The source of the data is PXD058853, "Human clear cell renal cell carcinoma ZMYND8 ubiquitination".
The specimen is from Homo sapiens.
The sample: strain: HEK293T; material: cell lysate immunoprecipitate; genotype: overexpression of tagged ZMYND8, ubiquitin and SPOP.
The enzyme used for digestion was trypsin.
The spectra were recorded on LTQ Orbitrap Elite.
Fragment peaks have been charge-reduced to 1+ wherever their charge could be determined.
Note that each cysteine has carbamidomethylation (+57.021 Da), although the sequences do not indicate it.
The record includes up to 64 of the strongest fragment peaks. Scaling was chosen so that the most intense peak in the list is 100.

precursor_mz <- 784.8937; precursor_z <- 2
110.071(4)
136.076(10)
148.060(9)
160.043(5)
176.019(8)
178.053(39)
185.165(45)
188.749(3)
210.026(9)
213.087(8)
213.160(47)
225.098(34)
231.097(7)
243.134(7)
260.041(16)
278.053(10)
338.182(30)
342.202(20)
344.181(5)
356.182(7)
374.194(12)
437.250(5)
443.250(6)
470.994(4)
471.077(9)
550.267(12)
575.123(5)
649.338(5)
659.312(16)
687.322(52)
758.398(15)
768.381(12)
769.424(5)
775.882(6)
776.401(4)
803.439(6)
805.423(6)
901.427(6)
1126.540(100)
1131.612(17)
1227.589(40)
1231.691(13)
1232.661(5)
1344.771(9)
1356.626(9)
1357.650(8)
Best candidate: VLETPQEIHTVSSE
Match confidence: fairly confident
Mods: none; Molecular formula: C67H109N17O26; Monoisotopic mass: 1567.7730 Da; Explained intensity: 49%; Bond coverage: 5 of 13; Taxon: Homo sapiens; Order not fixed by the main ion series: V1-L2, P5-Q6, E7-S13
Peaks accounted for:
  1126.540 y(10)
  213.160 b(2)
  185.165 a(2)
  1227.589 y(11)
  338.182 int HTV
  342.202 b(3)
  148.060 y(1)
  1356.626 y(12)
  213.087 int ET-H2O
  231.097 int ET
  243.134 int LE
  775.882 p-H2O++
  443.250 b(4)
  901.427 y(8)
  344.181 int LET
  110.071 imm H